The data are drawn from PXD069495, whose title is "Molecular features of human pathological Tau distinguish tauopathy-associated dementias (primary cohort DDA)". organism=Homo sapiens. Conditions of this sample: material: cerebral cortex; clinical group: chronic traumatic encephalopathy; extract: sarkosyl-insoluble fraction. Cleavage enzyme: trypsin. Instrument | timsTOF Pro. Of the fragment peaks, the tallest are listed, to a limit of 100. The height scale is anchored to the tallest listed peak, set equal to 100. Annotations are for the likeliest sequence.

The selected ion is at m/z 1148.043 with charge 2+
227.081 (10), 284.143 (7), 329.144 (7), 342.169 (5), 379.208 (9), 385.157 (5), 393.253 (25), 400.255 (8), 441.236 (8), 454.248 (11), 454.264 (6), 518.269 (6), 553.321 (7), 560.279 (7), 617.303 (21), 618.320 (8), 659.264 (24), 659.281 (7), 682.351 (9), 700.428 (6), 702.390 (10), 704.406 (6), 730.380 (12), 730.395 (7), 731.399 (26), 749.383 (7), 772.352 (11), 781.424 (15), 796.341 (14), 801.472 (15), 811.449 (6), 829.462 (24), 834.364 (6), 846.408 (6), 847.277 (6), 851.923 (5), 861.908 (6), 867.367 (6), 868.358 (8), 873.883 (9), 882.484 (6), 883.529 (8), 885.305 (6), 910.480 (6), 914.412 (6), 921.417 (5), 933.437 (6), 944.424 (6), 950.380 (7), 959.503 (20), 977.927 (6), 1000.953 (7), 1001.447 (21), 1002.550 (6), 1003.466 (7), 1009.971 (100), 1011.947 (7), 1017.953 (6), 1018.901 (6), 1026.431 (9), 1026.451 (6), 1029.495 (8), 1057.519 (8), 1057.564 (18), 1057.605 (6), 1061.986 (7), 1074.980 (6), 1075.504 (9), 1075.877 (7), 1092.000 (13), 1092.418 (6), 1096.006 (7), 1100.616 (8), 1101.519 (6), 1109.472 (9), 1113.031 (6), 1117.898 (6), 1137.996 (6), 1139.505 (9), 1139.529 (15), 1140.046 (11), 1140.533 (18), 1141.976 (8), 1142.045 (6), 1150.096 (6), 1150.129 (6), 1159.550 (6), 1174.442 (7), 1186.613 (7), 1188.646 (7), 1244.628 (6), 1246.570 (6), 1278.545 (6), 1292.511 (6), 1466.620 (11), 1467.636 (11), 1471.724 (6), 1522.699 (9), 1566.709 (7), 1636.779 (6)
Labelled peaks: 393.253 is y3, 659.264 is y5, 796.341 is y6, 867.367 is y7, 1109.472 is y9, 1466.620 is y12, 1009.971 is y17(2+), 560.279 is b4, 617.303 is b5, 730.395 is b6, 829.462 is b7, 1057.564 is b9, 1186.613 is b10, 1074.980 is b18(2+), 1000.953 is y17-H2O(2+), 1001.447 is y17-NH3(2+), 811.449 is b7-H2O, 1139.529 is parent-NH3(2+), 454.248 is internal PWGI, 682.351 is internal PWGIVE
Interpretation: LYPWGIVEVENQAHC(triox)DFVK, 0.85
Formula: C104H151N25O32S; Calculated mass: 2294.0678 Da; Explained intensity: 36%; Backbone bonds with an ion: 12 of 18; Protein's organism: Homo sapiens; Precursor neutral mass: 2294.071 Da; Stretches of unproven order: L1-Y2, P3-W4, E8-V9, N11-Q12, C15-D16, F17-V18